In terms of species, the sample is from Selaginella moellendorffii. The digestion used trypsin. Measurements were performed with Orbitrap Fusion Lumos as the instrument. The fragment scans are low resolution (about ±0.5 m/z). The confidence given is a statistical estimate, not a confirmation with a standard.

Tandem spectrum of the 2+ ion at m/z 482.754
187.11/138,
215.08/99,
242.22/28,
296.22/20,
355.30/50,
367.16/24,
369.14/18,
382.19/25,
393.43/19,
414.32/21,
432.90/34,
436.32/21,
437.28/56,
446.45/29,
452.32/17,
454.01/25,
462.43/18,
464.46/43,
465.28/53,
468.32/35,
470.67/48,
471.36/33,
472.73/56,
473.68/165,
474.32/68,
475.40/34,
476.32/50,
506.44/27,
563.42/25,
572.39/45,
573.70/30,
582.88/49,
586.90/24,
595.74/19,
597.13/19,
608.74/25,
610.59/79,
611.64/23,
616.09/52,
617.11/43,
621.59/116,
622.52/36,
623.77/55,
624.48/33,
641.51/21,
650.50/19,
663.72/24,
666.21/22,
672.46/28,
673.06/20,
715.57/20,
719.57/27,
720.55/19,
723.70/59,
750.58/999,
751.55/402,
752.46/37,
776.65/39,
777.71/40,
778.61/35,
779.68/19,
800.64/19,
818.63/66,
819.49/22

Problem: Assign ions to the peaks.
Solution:
  393.43 y3
  506.44 y4
  621.59 y5
  750.58 y6
  215.08 b2
  572.39 b5
  719.57 b6
  818.63 b7
  187.11 a2
  473.68 precursor-H2O(2+)
  622.52 y5 isotope
  751.55 y6 isotope
  819.49 b7 isotope

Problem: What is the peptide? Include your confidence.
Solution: DVEDIFVK, 95%

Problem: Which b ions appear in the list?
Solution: b2, b5, b6 and b7.